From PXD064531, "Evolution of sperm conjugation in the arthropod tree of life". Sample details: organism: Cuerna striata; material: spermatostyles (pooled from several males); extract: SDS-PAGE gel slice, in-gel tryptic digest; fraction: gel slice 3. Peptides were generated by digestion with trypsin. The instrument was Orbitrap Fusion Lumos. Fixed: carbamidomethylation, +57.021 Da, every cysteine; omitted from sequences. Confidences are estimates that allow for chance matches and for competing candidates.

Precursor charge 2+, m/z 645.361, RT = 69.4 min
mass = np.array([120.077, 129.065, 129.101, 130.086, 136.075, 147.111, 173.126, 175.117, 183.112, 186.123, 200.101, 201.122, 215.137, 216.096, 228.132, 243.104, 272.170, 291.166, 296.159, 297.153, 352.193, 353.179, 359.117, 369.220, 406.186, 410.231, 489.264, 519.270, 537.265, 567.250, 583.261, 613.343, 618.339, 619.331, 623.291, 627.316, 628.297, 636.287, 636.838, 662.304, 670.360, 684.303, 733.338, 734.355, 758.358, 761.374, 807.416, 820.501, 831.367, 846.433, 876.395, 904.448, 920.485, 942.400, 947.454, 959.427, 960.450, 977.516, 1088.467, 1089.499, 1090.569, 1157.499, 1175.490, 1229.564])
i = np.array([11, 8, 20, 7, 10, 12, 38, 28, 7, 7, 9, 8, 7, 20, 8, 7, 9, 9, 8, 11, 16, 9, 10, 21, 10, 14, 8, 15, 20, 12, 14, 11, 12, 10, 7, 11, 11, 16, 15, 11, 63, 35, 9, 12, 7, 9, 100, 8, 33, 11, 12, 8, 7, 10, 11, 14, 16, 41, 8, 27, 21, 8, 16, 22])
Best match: QALGIHGLMPPR (prob. 0.99)
PTMs: none
Formula: C57H96N18O14S
Calculated monoisotopic mass: 1288.7074 Da
Intensity explained: 35%
Bond coverage: 9 of 11
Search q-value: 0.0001
Protein match: Malic enzyme N-terminal domain-containing protein (g.38904, A0A1B6H4G2)
Protein positions: 81-92
Neutral mass: 1288.707 Da
Marked peaks: 175.117 [y1+]; 200.101 [b2+]; 272.170 [y2+]; 296.159 [b3-NH3+]; 352.193 [b4-H2O+]; 353.179 [b4-NH3+]; 369.220 [y3+]; 489.264 [y9++]; 613.343 [y5+]; 636.838 [precursor-NH3++]; 670.360 [y6+]; 807.416 [y7+]; 904.448 [b9-NH3+]; 920.485 [y8+]; 977.516 [y9+]